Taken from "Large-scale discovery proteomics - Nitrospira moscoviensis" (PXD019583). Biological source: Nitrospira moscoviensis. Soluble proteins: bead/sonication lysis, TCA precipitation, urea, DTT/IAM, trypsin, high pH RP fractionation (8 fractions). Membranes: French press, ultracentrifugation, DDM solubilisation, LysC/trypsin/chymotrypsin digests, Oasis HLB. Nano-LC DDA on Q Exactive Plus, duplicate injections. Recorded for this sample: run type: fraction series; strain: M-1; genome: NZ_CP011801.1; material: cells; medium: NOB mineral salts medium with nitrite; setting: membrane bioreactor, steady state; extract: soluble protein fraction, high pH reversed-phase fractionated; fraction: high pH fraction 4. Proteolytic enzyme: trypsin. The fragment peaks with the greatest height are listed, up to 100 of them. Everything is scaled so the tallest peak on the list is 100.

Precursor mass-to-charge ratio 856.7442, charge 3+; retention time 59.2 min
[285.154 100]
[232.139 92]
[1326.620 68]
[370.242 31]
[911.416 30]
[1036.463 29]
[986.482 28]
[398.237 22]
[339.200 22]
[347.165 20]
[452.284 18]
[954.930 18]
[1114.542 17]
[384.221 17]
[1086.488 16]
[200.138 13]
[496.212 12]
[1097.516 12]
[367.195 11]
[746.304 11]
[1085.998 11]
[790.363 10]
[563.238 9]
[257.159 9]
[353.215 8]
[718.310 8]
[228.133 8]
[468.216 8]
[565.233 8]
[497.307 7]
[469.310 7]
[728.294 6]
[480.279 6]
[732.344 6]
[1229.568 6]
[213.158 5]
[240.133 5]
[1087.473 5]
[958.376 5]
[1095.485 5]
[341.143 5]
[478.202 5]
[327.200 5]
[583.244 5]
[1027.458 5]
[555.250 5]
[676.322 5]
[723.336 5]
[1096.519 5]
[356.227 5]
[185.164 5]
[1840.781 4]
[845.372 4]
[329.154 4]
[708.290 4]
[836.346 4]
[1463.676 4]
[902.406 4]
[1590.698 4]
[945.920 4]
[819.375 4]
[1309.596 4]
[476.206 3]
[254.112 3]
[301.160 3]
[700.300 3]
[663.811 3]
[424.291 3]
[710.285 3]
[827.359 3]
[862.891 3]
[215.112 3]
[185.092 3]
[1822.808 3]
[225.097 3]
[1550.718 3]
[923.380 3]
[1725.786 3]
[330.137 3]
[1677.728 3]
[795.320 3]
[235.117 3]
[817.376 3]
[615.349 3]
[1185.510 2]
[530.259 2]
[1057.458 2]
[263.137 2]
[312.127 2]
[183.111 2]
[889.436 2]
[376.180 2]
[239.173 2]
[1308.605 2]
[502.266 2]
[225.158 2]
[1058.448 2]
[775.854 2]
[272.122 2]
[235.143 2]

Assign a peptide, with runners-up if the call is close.
* IGNLVYSPSSSHPDQPVNLSEN(deam)GR	99%

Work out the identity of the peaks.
[(285.15, "b3"), (232.14, "y2"), (1326.62, "y12"), (370.24, "a4"), (911.42, "y17^2+"), (1036.46, "y19^2+"), (986.48, "y9"), (398.24, "b4"), (347.17, "y3"), (954.93, "y18^2+"), (1114.54, "y10"), (384.22, "internal-GNLV"), (200.14, "internal-NL-CO"), (496.21, "internal-PSSSH"), (1097.52, "y10-NH3"), (1086.00, "y20^2+"), (790.36, "y7"), (563.24, "y5"), (257.16, "a3"), (228.13, "internal-NL"), (497.31, "b5"), (469.31, "a5"), (480.28, "b5-NH3"), (732.34, "y13^2+"), (1229.57, "y11"), (213.16, "internal-LV"), (341.14, "internal-PDQ"), (478.20, "internal-HPDQ"), (327.20, "internal-NLV"), (1027.46, "y19-H2O^2+"), (676.32, "y6"), (723.34, "y13-H2O^2+"), (185.16, "internal-LV-CO"), (329.15, "y3-H2O"), (1463.68, "y13"), (902.41, "y17-H2O^2+"), (945.92, "y18-H2O^2+"), (819.38, "y15^2+"), (1309.60, "y12-NH3"), (476.21, "y4"), (254.11, "internal-SPS-H2O"), (663.81, "y12^2+"), (862.89, "y16^2+"), (215.11, "y2-NH3"), (185.09, "internal-SP"), (225.10, "internal-SH"), (1550.72, "y14"), (330.14, "y3-NH3"), (235.12, "internal-HP"), (263.14, "internal-VY"), (312.13, "internal-SSH"), (889.44, "y8"), (1308.61, "y12-H2O"), (775.85, "y14^2+"), (272.12, "internal-SPS"), (235.14, "internal-VY-CO")]